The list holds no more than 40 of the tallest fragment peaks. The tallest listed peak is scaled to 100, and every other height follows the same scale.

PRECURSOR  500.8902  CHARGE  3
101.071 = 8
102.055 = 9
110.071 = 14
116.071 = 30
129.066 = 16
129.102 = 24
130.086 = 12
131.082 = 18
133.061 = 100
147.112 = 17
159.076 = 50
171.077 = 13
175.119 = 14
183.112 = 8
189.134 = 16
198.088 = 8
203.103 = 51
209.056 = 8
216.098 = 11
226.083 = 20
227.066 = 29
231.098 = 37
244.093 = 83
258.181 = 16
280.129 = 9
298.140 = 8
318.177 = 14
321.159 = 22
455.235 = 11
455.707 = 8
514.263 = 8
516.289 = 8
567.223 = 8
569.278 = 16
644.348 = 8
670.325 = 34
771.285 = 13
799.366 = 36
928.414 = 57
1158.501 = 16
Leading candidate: DQVSE(me)EETNHE(me)R
Match confidence: fair, 75%
Not ruled out: DQVSEE(me)ETNHE(me)R [speculative, 5%]; DQVSE(me)EETNHER(me) [speculative, 5%]
Localization is not certain.
Peak labels for the first candidate:
  101.071 imm Q
  102.055 imm E
  110.071 imm H
  175.119 y1
  203.103 SE(me)-CO internal
  216.098 a2
  226.083 b2-H2O
  227.066 b2-NH3
  231.098 SE(me) internal
  244.093 b2
  318.177 y2
  455.235 y3
  455.707 y7-H2O++
  569.278 y4
  670.325 y5
  799.366 y6
  928.414 y7
  1158.501 y9

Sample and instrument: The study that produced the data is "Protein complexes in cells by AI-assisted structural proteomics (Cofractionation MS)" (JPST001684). Derived from Bacillus subtilis subsp. subtilis str. 168. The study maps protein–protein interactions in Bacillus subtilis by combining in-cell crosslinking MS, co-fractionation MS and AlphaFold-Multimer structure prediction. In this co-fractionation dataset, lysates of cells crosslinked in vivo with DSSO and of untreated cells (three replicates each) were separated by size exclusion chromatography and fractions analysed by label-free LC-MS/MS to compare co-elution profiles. Experimental condition: strain: 168. The peptides result from digestion with trypsin. Spectra were acquired on Q Exactive.